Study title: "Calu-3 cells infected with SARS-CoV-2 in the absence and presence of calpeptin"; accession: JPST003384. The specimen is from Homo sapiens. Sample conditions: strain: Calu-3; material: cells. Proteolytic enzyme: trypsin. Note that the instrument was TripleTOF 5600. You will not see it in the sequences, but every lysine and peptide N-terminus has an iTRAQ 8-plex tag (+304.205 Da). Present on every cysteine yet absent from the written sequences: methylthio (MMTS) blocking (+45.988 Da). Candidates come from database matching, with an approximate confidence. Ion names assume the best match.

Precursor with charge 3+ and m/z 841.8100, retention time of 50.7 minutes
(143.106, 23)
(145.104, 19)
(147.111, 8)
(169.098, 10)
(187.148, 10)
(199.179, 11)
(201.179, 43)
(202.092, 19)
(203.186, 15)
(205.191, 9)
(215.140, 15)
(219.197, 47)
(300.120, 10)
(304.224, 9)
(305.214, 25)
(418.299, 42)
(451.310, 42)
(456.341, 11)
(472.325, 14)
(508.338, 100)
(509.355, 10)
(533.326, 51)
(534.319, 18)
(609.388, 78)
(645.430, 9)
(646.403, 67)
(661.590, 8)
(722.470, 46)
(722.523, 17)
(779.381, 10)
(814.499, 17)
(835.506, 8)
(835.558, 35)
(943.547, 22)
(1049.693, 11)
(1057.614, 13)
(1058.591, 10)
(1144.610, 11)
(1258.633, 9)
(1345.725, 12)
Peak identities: [(169.10, "int(PA)"), (215.14, "int(TI)"), (305.21, "tag ion"), (418.30, "b1"), (451.31, "y1"), (508.34, "y2"), (533.33, "b2"), (609.39, "y3"), (646.40, "b3"), (722.47, "y4"), (814.50, "b5"), (835.56, "y5"), (943.55, "b6"), (1049.69, "y7"), (1144.61, "b8"), (1258.63, "b9")]
Top candidate: IDLPAENSNSETIIITGK [99%]
Modifications: only the fixed ones
Molecular formula: C96[13C]14H187N27[15N]2O37
Bond coverage: 13 of 17
Protein match: Vigilin (HDLBP, Q00341)
Precursor neutral mass: 2522.408 Da